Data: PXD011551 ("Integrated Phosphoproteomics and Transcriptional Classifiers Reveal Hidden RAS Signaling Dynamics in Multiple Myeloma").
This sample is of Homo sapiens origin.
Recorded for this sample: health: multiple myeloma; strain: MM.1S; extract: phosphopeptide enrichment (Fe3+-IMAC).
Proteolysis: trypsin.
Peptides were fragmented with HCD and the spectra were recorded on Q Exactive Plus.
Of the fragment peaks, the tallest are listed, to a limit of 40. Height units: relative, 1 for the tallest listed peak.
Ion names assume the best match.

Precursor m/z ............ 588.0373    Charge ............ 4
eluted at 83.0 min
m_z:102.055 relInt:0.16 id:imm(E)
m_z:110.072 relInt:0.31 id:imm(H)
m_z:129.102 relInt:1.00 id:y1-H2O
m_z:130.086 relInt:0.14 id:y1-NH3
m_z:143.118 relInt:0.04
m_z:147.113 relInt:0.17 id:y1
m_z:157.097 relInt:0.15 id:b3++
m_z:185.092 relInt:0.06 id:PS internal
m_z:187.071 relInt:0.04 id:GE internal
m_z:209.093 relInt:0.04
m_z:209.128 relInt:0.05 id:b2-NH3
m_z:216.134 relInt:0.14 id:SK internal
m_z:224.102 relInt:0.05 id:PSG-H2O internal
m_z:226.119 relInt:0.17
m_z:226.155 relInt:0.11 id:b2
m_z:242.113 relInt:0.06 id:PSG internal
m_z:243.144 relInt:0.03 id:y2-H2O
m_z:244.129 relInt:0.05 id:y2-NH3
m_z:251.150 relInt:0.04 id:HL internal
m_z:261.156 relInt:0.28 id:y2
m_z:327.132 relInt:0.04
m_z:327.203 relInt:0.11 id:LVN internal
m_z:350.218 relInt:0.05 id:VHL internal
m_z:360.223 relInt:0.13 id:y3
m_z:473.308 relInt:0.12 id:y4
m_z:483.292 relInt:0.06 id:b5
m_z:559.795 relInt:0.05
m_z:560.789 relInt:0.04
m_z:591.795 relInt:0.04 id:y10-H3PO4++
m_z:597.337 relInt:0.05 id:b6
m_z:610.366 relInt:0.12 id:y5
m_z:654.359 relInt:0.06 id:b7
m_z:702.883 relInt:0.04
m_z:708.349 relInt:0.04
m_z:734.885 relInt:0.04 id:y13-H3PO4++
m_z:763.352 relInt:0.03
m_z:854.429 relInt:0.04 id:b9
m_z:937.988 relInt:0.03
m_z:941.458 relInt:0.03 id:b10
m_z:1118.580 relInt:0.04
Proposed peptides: {"KPSGLNGEASKS(+79.97)QEM(+15.99)VHLVNK": "high", "KPSGLNGEAS(+79.97)KSQEM(+15.99)VHLVNK": "very low"}
These differ only in where the modification sits.
PTMs: phosphorylation on S12 and oxidation on M15
Share of listed intensity explained: 87%
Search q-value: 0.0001
Protein: CD44 antigen (CD44, P16070)
Residues: 695-715
Precursor neutral mass: 2348.120 Da
Stretches of unproven order: K1-P2, G4-L5, E8-A9, K11-V16